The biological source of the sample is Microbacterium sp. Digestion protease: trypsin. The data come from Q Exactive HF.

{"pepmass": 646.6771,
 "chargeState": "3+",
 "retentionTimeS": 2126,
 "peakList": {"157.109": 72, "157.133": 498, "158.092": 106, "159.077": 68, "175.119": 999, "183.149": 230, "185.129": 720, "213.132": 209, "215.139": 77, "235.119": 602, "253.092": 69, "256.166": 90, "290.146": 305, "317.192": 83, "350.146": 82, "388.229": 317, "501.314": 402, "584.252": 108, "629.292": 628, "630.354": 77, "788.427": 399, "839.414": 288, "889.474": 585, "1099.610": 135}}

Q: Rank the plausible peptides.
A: IAAPHPHDPLTGTEIAAAR (near certain)

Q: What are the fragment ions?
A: 175.12 y1; 317.19 y3; 388.23 y4; 501.31 y5; 630.35 y6; 788.43 y8; 889.47 y9; 1099.61 y11; 185.13 b2; 256.17 b3; 839.41 b8; 157.11 y1-H2O; 158.09 y1-NH3; 157.13 a2; 159.08 internal-TG; 215.14 internal-LT; 235.12 internal-PH; 253.09 internal-HD; 350.15 internal-PHD

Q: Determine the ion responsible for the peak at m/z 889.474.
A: The ion observed at m/z 889.474 is y9. It represents the last 9 residues (TGTEIAAAR), charge 1+.

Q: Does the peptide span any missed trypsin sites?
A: Zero missed sites.

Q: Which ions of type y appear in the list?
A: y1, y3, y4, y5, y6, y8, y9 and y11.